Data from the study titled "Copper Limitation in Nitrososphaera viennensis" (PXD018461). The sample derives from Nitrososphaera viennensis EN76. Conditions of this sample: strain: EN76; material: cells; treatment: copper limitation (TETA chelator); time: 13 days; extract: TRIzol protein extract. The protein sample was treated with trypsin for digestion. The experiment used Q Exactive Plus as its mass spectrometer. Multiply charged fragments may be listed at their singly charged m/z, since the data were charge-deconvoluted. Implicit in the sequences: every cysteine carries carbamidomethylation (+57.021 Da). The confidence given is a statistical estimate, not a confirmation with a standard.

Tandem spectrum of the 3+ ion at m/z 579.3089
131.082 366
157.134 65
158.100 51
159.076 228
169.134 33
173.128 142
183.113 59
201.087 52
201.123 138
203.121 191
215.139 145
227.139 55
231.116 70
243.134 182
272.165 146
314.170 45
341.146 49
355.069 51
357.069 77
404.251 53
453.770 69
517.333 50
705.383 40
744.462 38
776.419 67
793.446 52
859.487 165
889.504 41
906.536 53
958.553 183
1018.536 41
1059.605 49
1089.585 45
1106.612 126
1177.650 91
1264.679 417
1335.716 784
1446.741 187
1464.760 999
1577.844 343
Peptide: SAIEASAAELAFFRPR
How sure: 0.99
Runners-up: none found
Mass error: -0.3 ppm
Explained intensity: 75%
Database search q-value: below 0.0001
Source protein: Putative anaerobic ribonucleoside-triphosphate reductase (NVIE_020280, A0A060HM85)
Position in protein: 662-677
Assignments: 131.082 a2; 159.076 b2; 201.087 int. EA; 215.139 int. IE-CO; 243.134 int. IE; 272.165 b3; 314.170 int. AIE; 453.770 y7++; 705.383 y5-NH3; 776.419 y6-NH3; 793.446 y6; 889.504 y7-NH3; 906.536 y7; 1018.536 y8-NH3; 1089.585 y9-NH3; 1106.612 y9; 1177.650 y10; 1264.679 y11; 1335.716 y12; 1446.741 b14-H2O; 1464.760 b14; 1577.844 y14